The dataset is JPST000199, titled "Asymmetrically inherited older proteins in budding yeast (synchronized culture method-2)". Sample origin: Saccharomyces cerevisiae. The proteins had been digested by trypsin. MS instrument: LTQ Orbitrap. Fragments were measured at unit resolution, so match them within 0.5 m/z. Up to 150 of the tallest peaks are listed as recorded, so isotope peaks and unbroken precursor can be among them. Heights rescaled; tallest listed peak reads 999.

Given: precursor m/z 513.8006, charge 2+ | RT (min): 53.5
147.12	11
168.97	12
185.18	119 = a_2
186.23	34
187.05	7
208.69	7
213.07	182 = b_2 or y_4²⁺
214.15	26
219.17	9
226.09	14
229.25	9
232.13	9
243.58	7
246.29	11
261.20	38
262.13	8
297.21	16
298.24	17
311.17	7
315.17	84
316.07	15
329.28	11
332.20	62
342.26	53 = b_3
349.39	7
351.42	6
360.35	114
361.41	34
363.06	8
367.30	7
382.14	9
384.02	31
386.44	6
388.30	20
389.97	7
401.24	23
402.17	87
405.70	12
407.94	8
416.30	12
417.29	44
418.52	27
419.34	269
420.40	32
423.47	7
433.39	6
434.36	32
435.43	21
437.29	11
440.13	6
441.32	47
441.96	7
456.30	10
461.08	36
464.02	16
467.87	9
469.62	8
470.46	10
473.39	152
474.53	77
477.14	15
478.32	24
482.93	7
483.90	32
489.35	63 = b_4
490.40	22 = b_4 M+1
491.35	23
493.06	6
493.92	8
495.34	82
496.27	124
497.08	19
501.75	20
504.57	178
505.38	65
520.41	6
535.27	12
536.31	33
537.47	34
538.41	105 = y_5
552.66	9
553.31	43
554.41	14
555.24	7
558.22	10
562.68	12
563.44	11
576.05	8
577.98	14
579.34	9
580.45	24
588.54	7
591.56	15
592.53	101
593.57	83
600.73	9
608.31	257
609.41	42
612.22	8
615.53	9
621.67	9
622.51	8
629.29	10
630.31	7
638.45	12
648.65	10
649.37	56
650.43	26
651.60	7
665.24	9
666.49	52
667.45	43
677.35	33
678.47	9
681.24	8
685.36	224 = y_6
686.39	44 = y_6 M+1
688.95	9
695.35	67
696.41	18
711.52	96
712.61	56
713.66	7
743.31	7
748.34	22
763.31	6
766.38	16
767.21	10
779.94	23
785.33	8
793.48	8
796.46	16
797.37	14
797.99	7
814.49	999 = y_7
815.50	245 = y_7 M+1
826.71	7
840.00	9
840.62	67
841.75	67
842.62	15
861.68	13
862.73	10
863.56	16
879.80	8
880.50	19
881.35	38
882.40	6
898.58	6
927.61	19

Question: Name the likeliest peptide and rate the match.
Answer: VIEFLSANK[+6.0201], 95%

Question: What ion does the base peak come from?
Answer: The m/z 814.49 peak is y_7, meaning the last 7 residues (EFLSANK), charge 1+.

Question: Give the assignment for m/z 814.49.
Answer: The peak at m/z 814.49 is y_7: the last 7 residues (EFLSANK), charge 1+.

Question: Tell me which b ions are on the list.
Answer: b3 and b4.